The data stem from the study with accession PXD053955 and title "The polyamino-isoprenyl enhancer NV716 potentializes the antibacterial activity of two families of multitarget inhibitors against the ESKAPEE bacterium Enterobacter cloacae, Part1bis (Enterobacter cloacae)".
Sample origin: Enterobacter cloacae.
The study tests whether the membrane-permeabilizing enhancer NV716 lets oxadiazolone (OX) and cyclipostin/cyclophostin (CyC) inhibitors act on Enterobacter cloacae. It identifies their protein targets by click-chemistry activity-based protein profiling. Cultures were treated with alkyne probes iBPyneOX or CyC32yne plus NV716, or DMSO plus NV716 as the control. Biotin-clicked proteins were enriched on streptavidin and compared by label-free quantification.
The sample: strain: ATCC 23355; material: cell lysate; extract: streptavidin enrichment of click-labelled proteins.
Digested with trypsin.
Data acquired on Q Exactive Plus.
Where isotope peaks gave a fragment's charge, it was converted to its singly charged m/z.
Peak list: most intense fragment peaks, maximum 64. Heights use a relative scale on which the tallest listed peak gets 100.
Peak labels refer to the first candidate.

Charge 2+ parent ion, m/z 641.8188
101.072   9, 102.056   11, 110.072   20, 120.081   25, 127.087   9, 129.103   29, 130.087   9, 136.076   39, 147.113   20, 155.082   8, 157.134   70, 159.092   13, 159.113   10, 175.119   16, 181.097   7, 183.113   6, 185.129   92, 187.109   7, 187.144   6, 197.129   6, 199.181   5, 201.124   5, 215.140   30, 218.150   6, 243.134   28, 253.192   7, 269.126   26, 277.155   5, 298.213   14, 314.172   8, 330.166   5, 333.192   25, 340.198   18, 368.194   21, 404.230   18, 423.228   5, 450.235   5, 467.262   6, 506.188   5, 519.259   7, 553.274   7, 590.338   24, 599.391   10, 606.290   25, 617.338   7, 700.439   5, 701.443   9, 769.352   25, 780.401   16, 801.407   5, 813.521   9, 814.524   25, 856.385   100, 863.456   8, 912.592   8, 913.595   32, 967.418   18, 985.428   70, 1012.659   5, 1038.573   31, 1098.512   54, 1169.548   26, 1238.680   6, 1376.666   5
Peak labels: y1 = 147.113, y2 = 333.192, y3 = 404.230, y4 = 519.259, y5 = 606.290, y6 = 769.352, y7 = 856.385, y8 = 985.428, y9 = 1098.512, y10 = 1169.548, b2 = 185.129, b3 = 298.213, y1-18 = 129.103, y1-17 = 130.087, y8-18 = 967.418, a2 = 157.134, int. LE-28 = 215.140, int. LE = 243.134, int. ALE = 314.172, int. LES = 330.166, immonium E = 102.056, immonium Y = 136.076, immonium W = 159.092
Sequences that fit:
1. LALESYSDAWK 99%
Calculated monoisotopic mass: 1281.6241 Da
Neutral mass: 1281.623 Da
Order taken from the database: none